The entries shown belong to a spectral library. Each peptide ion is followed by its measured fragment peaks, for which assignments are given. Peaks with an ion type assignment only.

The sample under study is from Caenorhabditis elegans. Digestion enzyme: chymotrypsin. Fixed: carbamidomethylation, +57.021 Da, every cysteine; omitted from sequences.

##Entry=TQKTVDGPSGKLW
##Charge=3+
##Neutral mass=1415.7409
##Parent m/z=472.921
# M/Z  Abund  Annotation
159.092  237  Imm-W
205.097  486  y1
212.103  101  b2-H2O
224.103  123  GPS-H2O internal
230.114  439  b2
242.114  107  GPS internal
255.145  74  SGK-H2O internal
273.156  412  SGK internal
299.136  58  GPSG internal
299.208  148  GKL internal
318.182  392  y2
329.218  45  KTV internal
340.199  68  b3-H2O
358.209  120  b3
370.209  293  PSGK internal
373.172  69  TVDG internal
386.241  999  SGKL internal
441.247  157  b4-H2O
444.246  157  KTVD internal
446.277  159  y3
459.257  208  b4
483.293  180  PSGKL internal
503.299  313  y4
530.331  147  a5
540.315  348  b5-H2O
558.326  140  b5
572.317  91  y5-H2O
590.331  732  y5
655.342  178  b6-H2O
669.374  49  y6-H2O
673.353  74  b6
687.384  760  y6
712.363  109  b7-H2O
726.395  99  y7-H2O
730.375  129  b7
744.405  200  y7
859.432  82  y8
1059.548  43  y10
$$$$
Confidence: 0.99